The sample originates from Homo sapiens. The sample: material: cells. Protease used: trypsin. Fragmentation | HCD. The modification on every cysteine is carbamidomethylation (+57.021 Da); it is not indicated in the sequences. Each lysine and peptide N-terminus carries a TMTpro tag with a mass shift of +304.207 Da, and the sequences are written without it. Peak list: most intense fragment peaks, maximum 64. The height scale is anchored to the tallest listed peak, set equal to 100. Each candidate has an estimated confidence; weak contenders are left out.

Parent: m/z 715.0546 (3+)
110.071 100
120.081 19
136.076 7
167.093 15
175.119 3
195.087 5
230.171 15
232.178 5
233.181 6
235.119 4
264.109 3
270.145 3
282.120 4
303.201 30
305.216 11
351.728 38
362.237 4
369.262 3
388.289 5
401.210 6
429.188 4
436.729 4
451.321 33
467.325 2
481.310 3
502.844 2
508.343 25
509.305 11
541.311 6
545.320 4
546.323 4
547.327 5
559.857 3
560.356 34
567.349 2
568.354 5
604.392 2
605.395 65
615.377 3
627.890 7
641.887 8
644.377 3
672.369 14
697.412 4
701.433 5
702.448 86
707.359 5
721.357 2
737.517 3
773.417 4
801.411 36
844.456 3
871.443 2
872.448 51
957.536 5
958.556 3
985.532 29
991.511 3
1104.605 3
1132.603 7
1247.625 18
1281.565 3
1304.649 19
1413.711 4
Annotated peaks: y1 +K (451.321) | y2 +G (508.343) | y3 +P (605.395) | y3++ (303.201) | y4 +P (702.448) | y4++ (351.728) | b1 +G (362.237) | b2 +F (509.305) | b3 +Y (672.369) | b4 +E (801.411) | b5 +A (872.448) | b6 +L (985.532) | b7 +F (1132.603) | b8 +D (1247.625) | b9 +G (1304.649) | b10++ +H (721.357) | a2 (481.310) | a3 (644.377) | a4 (773.417) | a5 (844.456) | a6 (957.536) | a7 (1104.605) | internal GH-CO (167.093) | internal GH (195.087) | internal HP (235.119) | H immonium (110.071) | F immonium (120.081) | Y immonium (136.076) | intact tag (305.216)
Sequence: GFYEALFDGHPPGK
Reliability: firm, 99%
Chemical formula: C89[13C]14H149N19[15N]4O26 | Calculated mass: 2142.1395 Da | Precursor error: +1.1 ppm | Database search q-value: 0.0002 | Organism: Homo sapiens | Residues whose order the peaks leave open: none